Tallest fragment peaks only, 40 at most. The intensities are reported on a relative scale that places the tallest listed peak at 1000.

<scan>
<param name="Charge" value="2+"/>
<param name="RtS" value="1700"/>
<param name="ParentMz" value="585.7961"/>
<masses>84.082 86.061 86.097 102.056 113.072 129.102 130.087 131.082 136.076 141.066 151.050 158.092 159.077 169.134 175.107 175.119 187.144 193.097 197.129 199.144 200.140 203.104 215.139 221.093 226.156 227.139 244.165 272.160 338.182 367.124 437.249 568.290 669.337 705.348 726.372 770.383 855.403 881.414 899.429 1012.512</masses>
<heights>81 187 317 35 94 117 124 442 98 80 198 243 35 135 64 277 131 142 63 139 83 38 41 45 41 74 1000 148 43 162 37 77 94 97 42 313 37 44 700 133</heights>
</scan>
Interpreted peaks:
ion	m/z
y(1) +R	175.119
y(2) +Y	338.182
y(3) +V	437.249
y(4) +M	568.290
y(5) +T	669.337
y(6) +T	770.383
y(7) +E	899.429
y(8) +L	1012.512
b(1) +[Carbamidomethyl]-T	159.077
b(2) +L	272.160
y(1)-NH3	158.092
y(7)-H2O	881.414
a(1)	131.082
a(2)	244.165
internal TT-CO	175.107
internal TT	203.104
immonium L/I	86.097
immonium E	102.056
immonium Y	136.076
Plausible peptides:
  [Carbamidomethyl]-TLETTMVYR (fair)

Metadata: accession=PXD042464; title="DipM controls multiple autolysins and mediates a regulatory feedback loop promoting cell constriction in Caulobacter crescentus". This sample is of Caulobacter vibrioides origin. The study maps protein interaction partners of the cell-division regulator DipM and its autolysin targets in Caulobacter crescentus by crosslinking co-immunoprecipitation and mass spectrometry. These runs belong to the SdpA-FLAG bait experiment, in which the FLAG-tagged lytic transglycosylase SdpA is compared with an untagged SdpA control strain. Recorded for this sample: strain: NA1000 derivative; material: cells; extract: anti-FLAG co-immunoprecipitation after formaldehyde crosslinking. Protease for the digest: trypsin. Note that the data were acquired on Q Exactive Plus with HCD fragmentation.